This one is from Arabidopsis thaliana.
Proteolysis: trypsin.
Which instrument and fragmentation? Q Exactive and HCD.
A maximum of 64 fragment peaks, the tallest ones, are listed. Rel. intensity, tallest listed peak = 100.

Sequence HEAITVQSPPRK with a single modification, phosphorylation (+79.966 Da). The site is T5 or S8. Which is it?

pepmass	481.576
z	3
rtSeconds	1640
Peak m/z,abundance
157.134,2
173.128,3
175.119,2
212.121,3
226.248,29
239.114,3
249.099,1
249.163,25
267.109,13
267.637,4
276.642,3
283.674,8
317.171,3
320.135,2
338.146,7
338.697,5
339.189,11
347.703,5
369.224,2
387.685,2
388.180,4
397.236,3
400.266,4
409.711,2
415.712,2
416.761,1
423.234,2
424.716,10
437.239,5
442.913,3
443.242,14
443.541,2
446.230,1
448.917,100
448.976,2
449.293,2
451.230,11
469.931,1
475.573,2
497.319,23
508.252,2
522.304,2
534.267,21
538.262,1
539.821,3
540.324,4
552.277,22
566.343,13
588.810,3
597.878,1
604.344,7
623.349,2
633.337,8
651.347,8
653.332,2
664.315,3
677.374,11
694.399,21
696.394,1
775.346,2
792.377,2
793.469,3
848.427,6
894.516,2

S8 carries the modification: HEAITVQS[+79.9663]PPRK. Placement on S8 fits b5 2+ at 276.642, b5 at 552.277 and b6 at 651.347; placement on T5 does not.

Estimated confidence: 99%
What each peak is:
m/z 239.114: a2
m/z 249.099: b2-H2O
m/z 249.163: y4 2+
m/z 267.109: b2
m/z 267.637: b5-H2O 2+
m/z 276.642: b5 2+
m/z 283.674: y5-H3PO4 2+
m/z 317.171: b6-H2O 2+
m/z 320.135: b3-H2O
m/z 338.146: b3
m/z 347.703: y6-H3PO4 2+
m/z 387.685: y6-H2O 2+
m/z 388.180: y6-NH3 2+
m/z 397.236: y7-H3PO4 2+
m/z 400.266: y3
m/z 423.234: a4
m/z 424.716: b8-H3PO4 2+
m/z 446.230: y7 2+
m/z 448.917: parent-H3PO4 3+
m/z 451.230: b4
m/z 475.573: parent-H2O 3+
m/z 497.319: y4
m/z 534.267: b5-H2O
m/z 539.821: y10-H3PO4 2+
m/z 552.277: b5
m/z 566.343: y5-H3PO4
m/z 588.810: y10 2+
m/z 604.344: y11-H3PO4 2+
m/z 623.349: a6
m/z 633.337: b6-H2O
m/z 651.347: b6
m/z 653.332: y11 2+
m/z 664.315: y5
m/z 694.399: y6-H3PO4
m/z 775.346: y6-NH3
m/z 792.377: y6
m/z 793.469: y7-H3PO4
m/z 848.427: b8-H3PO4
m/z 894.516: y8-H3PO4